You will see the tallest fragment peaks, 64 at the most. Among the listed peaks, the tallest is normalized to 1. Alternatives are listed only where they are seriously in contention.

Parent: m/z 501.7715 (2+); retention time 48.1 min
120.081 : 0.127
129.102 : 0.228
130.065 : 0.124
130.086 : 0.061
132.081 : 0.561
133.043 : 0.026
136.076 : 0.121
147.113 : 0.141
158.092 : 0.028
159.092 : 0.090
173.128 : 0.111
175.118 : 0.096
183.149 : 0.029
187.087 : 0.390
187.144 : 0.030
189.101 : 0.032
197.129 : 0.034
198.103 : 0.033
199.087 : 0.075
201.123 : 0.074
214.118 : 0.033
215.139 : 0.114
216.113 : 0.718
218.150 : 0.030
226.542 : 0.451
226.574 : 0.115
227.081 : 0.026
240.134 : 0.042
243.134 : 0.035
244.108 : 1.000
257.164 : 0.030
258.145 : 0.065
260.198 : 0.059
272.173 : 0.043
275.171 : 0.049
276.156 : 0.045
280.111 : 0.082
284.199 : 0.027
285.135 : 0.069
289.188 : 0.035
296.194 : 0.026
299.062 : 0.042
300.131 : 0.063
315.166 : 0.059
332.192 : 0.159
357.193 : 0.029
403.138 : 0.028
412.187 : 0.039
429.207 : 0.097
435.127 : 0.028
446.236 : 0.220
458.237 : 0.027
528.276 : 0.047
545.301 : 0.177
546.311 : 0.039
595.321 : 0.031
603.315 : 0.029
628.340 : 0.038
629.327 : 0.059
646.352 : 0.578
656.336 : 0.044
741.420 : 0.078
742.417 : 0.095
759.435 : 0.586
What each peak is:
b2	244.108
a2	216.113
y7	759.435
y6	646.352
y1-H2O	129.102
y4	446.236
y5	545.301
y3	332.192
y1	147.113
internal LT	215.139
internal TV-CO	173.128
y4-NH3	429.207
imm. W	159.092
y7-H2O	741.420
internal TV	201.123
y2-NH3	258.145
internal NGQ	300.131
y1-NH3	130.086
y3-NH3	315.166
y6-NH3	629.327
y2	275.171
y5-NH3	528.276
y6-H2O	628.340
internal LT-H2O	197.129
internal VN	214.118
internal LT-CO	187.144
b3	357.193
b4	458.237
Peptide: GWLTVNGQK, 99%
Precursor error: -1.0 ppm | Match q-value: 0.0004 | From protein: Methionine--tRNA ligase (metG, A0ABX5QQR1) | Position in protein: 291-299 | Taxon: Fervidobacterium changbaicum | Observed mass: 1001.528 Da | Peptide ends: one end was not made by the enzyme

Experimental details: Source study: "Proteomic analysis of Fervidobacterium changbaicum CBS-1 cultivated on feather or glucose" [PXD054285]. organism=Fervidobacterium changbaicum. Proteins were proteolysed with trypsin. What were the spectra measured on? Orbitrap Exploris 480.